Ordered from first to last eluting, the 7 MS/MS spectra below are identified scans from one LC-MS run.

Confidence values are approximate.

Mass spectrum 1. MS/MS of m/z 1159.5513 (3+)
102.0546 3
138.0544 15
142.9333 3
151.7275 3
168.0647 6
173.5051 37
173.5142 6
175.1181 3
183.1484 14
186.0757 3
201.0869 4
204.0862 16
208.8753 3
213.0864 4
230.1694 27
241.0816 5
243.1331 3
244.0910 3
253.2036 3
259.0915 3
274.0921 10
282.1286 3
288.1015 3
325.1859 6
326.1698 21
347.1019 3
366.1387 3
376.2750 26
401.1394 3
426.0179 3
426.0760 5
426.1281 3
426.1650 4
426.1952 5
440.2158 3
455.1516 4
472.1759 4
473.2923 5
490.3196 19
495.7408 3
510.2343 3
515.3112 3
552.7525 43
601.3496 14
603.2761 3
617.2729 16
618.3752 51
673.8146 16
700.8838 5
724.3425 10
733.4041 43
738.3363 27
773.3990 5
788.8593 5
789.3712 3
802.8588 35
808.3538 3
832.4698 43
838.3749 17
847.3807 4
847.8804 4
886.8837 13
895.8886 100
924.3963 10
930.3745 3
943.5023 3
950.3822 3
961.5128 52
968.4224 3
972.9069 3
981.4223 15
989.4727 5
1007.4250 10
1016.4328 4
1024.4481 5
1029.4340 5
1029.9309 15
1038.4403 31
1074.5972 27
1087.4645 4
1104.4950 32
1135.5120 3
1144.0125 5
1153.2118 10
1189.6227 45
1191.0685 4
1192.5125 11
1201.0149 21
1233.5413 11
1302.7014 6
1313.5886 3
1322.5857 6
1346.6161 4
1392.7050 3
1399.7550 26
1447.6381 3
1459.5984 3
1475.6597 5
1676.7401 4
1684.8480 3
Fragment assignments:
376.28 y1 +K(+229.16)
490.32 y2 +N
618.38 y3 +Q
733.40 y4 +D
832.47 y5 +V
961.51 y6 +E
1074.60 y7 +I
1189.62 y8 +D
1302.70 y9 +I
1399.76 y10 +P
1684.85 y13 +GNN
515.31 b2 +(+229.16)-ER
773.40 b4 +EE
989.47 b6 +SE
1104.50 b7 +D
552.75 b7^2
1233.54 b8 +E
617.27 b8^2
1346.62 b9 +L
673.81 b9^2
1475.66 b10 +E
738.34 b10^2
802.86 b11^2 +E
838.37 b12^2 +A
895.89 b13^2 +N(+0.98)
924.40 b14^2 +G
981.42 b15^2 +N
1038.44 b16^2 +N
1201.01 b19^2 +PID
473.29 y2-NH3
601.35 y3-NH3
943.50 y6-H2O
1087.46 b7-NH3
886.88 b13-H2O^2
972.91 b15-NH3^2
1029.43 b16-H2O^2
1029.93 b16-NH3^2
1192.51 b19-NH3^2
1153.21 parent-NH3^3
201.09 internal EA
241.08 internal EE-H2O
243.13 internal EL
244.09 internal DQ
259.09 internal EE
325.19 internal NPI
326.17 internal PID
401.14 internal N(+0.98)GNN
440.22 internal NPID
102.05 imm. E
230.17 whole tag
Interpretation: (+229.16)-EREESEDELEEAN(+0.98)GNNPIDIEVDQNK(+229.16) at M+2, 0.90

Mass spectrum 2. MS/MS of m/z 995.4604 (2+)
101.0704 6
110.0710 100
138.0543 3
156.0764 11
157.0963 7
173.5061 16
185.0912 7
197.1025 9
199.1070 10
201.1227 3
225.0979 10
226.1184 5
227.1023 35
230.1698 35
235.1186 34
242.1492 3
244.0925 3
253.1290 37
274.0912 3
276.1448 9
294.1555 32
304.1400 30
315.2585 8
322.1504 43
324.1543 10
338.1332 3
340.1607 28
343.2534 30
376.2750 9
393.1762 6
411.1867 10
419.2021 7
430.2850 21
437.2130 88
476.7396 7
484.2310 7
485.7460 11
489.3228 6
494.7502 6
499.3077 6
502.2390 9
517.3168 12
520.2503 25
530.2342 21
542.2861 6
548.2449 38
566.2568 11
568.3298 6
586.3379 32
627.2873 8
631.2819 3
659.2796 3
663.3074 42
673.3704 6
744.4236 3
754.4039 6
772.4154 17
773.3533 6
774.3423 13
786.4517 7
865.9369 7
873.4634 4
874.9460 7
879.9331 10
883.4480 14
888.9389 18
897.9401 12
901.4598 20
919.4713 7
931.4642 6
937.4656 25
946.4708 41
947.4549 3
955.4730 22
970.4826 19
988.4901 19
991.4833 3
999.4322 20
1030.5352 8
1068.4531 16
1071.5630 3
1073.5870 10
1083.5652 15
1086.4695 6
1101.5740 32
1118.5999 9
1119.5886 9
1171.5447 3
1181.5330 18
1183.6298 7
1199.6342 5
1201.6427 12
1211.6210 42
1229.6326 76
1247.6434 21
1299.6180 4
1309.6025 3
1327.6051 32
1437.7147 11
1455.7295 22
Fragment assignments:
253.13 y2 +HP
340.16 y3 +S
437.21 y4 +P
566.26 y5 +E
663.31 y6 +P
991.48 y9 +SLQ
343.25 b1 +(+229.16)-L
430.29 b2 +S
517.32 b3 +S
999.43 b6 +S(+79.97)WE
1086.47 b7 +S
1327.61 b9 +LQ
235.12 y2-H2O
322.15 y3-H2O
419.20 y4-H2O
548.24 y5-H2O
773.35 y7-H2O
774.34 y7-NH3
499.31 b3-H2O
586.34 b4-H3PO4
772.42 b5-H3PO4
901.46 b6-H3PO4
988.49 b7-H3PO4
1068.45 b7-H2O
1101.57 b8-H3PO4
1181.53 b8-H2O
1229.63 b9-H3PO4
1309.60 b9-H2O
1455.73 b11-H3PO4
888.94 b14-H3PO4^2
315.26 a1
489.32 a3
1299.62 a9
946.47 parent-H3PO4^2
157.10 internal PS-CO
185.09 internal PS
197.10 internal SH-CO
199.11 internal PE-CO
201.12 internal SL
225.10 internal SH
226.12 internal QP
227.10 internal PE
242.15 internal LQ
324.15 internal PEP
411.19 internal PEPS
101.07 imm. Q
110.07 imm. H
230.17 whole tag
Interpretation: (+229.16)-LSSS(+79.97)WESLQPEPSHP, 0.95
Precursor error: -1.1 ppm

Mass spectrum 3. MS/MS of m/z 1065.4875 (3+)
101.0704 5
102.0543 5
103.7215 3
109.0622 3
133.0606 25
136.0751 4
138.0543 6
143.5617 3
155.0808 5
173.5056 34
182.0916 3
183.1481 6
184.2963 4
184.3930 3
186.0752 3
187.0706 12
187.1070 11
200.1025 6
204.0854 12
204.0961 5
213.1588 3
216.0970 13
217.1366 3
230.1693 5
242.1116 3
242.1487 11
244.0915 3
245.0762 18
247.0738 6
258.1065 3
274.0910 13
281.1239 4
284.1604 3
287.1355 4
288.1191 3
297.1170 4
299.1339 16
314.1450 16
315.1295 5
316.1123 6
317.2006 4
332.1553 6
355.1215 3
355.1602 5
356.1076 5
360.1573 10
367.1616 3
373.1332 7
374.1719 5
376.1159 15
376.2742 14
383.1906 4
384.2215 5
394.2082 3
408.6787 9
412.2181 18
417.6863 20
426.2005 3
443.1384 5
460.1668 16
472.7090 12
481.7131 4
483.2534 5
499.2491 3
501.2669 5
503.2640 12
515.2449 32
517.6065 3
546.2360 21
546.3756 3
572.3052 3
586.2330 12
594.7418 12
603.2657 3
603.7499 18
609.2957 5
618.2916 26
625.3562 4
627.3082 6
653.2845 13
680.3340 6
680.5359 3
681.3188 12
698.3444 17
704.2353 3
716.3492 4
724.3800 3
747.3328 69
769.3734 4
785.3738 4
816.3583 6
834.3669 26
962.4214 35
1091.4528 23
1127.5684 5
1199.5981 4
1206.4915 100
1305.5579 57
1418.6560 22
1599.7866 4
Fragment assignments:
133.06 y1 +N
204.10 y2 +A
332.16 y3 +Q
317.20 b1 +(+229.16)-S
503.26 b3 +GE
618.29 b4 +D
747.33 b5 +E
834.37 b6 +S
962.42 b7 +Q
1206.49 b9 +ED
1305.56 b10 +V
187.07 y2-NH3
314.15 y3-H2O
315.13 y3-NH3
816.36 b6-H2O
200.10 internal QA
213.16 internal VL
216.10 internal SQ
242.15 internal LQ
245.08 internal ED
247.07 internal MD
258.11 internal QE
281.12 internal PSN-H2O
287.14 internal SQA
299.13 internal PSN
316.11 internal DEA
355.12 internal QED-H2O
360.16 internal LMD
373.13 internal QED
376.12 internal MDE
412.22 internal PSNL
460.17 internal DESQ
499.25 internal PSNLS
627.31 internal PSNLSQ
101.07 imm. Q
102.05 imm. E
230.17 whole tag
Interpretation: (+229.16)-SGEDESQEDVLMDEAPSNLSQASTLQAN, 0.90
Precursor error: -0.0 ppm

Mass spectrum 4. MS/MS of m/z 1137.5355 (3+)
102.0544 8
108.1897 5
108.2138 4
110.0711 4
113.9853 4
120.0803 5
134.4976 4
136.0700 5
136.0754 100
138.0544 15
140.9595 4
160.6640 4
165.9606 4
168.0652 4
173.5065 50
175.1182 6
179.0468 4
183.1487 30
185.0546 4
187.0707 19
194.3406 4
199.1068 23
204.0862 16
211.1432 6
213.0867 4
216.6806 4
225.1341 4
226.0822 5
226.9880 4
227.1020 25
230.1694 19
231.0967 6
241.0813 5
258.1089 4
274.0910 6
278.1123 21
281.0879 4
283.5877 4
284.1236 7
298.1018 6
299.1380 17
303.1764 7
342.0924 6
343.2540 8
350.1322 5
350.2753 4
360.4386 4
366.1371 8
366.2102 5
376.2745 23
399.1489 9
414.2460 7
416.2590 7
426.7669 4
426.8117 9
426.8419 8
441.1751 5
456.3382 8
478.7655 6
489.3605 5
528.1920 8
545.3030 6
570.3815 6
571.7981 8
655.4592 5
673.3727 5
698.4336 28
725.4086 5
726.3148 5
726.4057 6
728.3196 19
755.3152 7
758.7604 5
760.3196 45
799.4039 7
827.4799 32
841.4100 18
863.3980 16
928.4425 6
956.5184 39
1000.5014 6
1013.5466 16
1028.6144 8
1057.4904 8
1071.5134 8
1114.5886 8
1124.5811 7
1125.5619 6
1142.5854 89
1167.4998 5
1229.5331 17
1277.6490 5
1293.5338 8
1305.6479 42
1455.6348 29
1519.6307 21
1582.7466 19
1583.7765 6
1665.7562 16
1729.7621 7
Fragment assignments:
303.18 y2 +RQ
416.26 y3 +L
545.30 y4 +E
863.40 y7 +GNM(+15.99)
1293.53 y11
1519.63 y13 +PE
760.32 y13^2
1729.76 y15 +PI
343.25 b1 +(+229.16)-L
456.34 b2 +L
570.38 b3 +N
698.43 b4 +Q
827.48 b5 +E
956.52 b6 +E
1013.55 b7 +G
1142.59 b8 +E
1305.65 b9 +Y
1582.75 b11 +YN
799.40 y7-CH4SO
928.44 y8-CH4SO
1057.49 y9-CH4SO
1229.53 y11-CH4SO
1455.63 y13-CH4SO
728.32 y13-CH4SO^2
1665.76 y15-CH4SO
1124.58 b8-H2O
1125.56 b8-NH3
1114.59 a8
1277.65 a9
183.15 internal PI-CO
187.07 internal EG
199.11 internal PE-CO
211.14 internal PI
227.10 internal PE
258.11 internal QE
278.11 internal YN
284.12 internal PEG
350.13 internal GEY
399.15 internal PEGD
441.18 internal YYN
528.19 internal PEGDE
102.05 imm. E
136.08 imm. Y
230.17 whole tag
Interpretation: (+229.16)-LLNQEEGEYYNVPIPEGDEEGNM(+15.99)ELRQ, 0.99
Precursor error: +0.7 ppm

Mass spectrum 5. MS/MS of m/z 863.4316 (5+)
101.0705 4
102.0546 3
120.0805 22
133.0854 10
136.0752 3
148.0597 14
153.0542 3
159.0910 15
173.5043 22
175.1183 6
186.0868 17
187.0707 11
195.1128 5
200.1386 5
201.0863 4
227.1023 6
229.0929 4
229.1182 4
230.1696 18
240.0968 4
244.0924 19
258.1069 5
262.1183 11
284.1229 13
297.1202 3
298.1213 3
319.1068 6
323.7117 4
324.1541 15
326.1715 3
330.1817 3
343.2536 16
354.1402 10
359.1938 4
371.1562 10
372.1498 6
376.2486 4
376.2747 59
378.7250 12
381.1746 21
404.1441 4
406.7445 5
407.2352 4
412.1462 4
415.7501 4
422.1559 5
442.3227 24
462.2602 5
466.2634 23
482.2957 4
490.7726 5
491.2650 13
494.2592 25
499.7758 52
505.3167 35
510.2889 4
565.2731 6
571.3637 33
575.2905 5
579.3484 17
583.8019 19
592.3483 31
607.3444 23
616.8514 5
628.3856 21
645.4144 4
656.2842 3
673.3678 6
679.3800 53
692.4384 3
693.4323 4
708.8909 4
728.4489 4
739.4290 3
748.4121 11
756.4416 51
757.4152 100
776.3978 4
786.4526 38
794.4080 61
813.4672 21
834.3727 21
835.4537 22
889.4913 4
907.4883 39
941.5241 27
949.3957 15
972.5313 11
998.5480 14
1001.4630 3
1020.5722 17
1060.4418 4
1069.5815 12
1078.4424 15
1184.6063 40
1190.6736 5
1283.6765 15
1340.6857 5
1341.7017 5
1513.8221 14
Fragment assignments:
376.27 y1 +K(+229.16)
505.32 y2 +E
592.35 y3 +S
679.38 y4 +S
794.41 y5 +D
907.49 y6 +L
1020.57 y7 +L
1190.67 y9 +GL
708.89 y11^2 +PE
1513.82 y12 +P
757.42 y12^2
343.25 b1 +(+229.16)-I
442.32 b2 +V
571.36 b3 +E
628.39 b4 +G
756.44 b5 +Q
813.47 b6 +G
941.52 b7 +Q
998.55 b8 +G
1069.58 b9 +A
1184.61 b10 +D
1283.68 b11 +V
1340.69 b12 +G
776.40 y5-H2O
748.41 y12-H2O^2
728.45 a5
186.09 internal GQ
187.07 internal EG
195.11 internal PP
227.10 internal PE
229.09 internal NN
229.12 internal VE
244.09 internal GAD
284.12 internal PEG
319.11 internal C(+57.02)SA
324.15 internal PPE
371.16 internal PSAD
372.15 internal EGQG
381.17 internal PPEG
494.26 internal PPEGL
510.29 internal PEGLL
607.34 internal PPEGLL
101.07 imm. Q
102.05 imm. E
230.17 whole tag
Interpretation: (+229.16)-IVEGQGQGADVGPSADEVNNNTC(+57.02)SAVPPEGLLLDSSEK(+229.16) at M+1, 0.95

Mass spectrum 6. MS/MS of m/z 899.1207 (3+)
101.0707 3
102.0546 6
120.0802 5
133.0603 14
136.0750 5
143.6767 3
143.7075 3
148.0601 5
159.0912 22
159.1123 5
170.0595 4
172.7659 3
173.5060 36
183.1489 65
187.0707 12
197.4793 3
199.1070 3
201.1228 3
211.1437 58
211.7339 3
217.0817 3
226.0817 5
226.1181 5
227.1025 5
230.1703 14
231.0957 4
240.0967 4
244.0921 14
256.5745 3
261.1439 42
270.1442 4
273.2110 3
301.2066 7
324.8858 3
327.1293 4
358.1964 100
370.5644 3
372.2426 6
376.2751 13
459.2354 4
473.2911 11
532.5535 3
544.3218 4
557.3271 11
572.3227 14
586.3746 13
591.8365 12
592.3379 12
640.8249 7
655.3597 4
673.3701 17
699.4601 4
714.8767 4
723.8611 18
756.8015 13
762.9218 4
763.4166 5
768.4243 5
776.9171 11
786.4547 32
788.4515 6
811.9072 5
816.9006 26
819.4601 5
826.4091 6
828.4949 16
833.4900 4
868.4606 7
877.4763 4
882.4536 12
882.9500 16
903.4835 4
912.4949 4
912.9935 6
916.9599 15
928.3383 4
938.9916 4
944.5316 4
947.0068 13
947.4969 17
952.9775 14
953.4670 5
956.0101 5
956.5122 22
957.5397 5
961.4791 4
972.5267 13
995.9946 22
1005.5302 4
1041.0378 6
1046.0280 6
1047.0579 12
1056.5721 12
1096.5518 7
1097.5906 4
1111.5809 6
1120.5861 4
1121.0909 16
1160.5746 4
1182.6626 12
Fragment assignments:
148.06 y1 +E
261.14 y2 +L
358.20 y3 +P
301.21 b1 +(+229.16)-A
372.24 b2 +A
473.29 b3 +T
586.37 b4 +I
699.46 b5 +I
828.49 b6 +E
957.54 b7 +E
557.33 b8^2 +R
640.82 b9^2 +S(+79.97)
882.45 b13^2
961.48 b15^2 +SA
1182.66 b9-H3PO4
591.84 b9-H3PO4^2
723.86 b11-H2O^2
776.92 b12-H3PO4^2
816.90 b12-H2O^2
916.96 b14-H2O^2
912.49 b15-H3PO4^2
952.98 b15-NH3^2
956.01 b16-H3PO4^2
995.99 b16-H2O^2
1046.03 b17-NH3^2
1096.55 b18-NH3^2
1120.59 b19-H3PO4^2
1160.57 b19-H2O^2
273.21 a1
183.15 internal PL-CO
199.11 internal EP-CO
201.12 internal IS
211.14 internal PL
227.10 internal EP
231.10 internal TE
102.05 imm. E
159.09 imm. W
230.17 whole tag
592.34 b9-H3PO4^2 isotope
882.95 b13^2 isotope
912.99 b15-H3PO4^2 isotope
Interpretation: (+229.16)-AATIIEERS(+79.97)PSWISASVTEPLE, 0.98
Precursor error: +1.7 ppm

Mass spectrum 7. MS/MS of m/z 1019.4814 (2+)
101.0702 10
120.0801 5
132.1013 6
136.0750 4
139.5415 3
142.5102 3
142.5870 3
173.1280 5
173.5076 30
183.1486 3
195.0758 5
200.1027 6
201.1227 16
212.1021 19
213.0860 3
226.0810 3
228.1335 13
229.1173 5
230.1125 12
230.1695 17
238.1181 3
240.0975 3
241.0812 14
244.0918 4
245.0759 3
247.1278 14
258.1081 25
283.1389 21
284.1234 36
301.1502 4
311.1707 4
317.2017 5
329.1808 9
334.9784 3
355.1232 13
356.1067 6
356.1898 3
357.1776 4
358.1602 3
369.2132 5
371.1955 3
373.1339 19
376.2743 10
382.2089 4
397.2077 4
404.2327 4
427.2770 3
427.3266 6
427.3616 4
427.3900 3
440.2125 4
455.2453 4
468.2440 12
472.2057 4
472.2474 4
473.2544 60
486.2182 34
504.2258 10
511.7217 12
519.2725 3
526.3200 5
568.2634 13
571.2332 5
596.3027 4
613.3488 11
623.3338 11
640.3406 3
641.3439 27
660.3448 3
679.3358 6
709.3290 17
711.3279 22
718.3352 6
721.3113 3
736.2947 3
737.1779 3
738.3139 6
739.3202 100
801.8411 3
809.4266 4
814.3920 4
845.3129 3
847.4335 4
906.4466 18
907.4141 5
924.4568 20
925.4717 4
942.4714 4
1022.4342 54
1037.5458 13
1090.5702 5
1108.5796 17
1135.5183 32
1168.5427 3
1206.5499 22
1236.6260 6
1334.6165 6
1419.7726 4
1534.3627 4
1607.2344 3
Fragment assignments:
132.10 y1 +L
247.13 y2 +D
504.23 y4 +QE
317.20 b1 +(+229.16)-S
404.23 b2 +S
571.23 b3 +S(+79.97)
739.32 b5 +PA
907.41 b7 +PA
1022.43 b8 +D
1135.52 b9 +I
1206.55 b10 +A
1334.62 b11 +Q
229.12 y2-H2O
358.16 y3-H2O
486.22 y4-H2O
814.39 y7-H2O
473.25 b3-H3PO4
641.34 b5-H3PO4
721.31 b5-H2O
809.43 b7-H3PO4
924.46 b8-H3PO4
1037.55 b9-H3PO4
1108.58 b10-H3PO4
1236.63 b11-H3PO4
711.33 a5
173.13 internal TV-CO
200.10 internal AQ
201.12 internal TV
212.10 internal QT-H2O
228.13 internal VQ
230.11 internal QT
240.10 internal QE-H2O
245.08 internal ED
258.11 internal QE
283.14 internal AQT-H2O
284.12 internal PAD
301.15 internal AQT
311.17 internal QTV-H2O
329.18 internal QTV
355.12 internal QED-H2O
357.18 internal VQE
373.13 internal QED
397.21 internal PADI
468.24 internal PADIA
596.30 internal PADIAQ
101.07 imm. Q
230.17 whole tag
Interpretation: (+229.16)-SSS(+79.97)PAPADIAQTVQEDL, 0.98
Precursor error: -1.2 ppm

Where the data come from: The sample is from Homo sapiens. Sample details: material: pituitary tumour tissue; clinical group: non-functioning pituitary tumour; extract: TiO2 phosphopeptide enrichment; tmt channels: non-invasive/non-recurrent (126), invasive (127, 129), recurrent (130); fraction: bRPLC fraction 12. Enzymatic digestion was performed using trypsin. Instrument used: LTQ Orbitrap. Fragmentation used: HCD.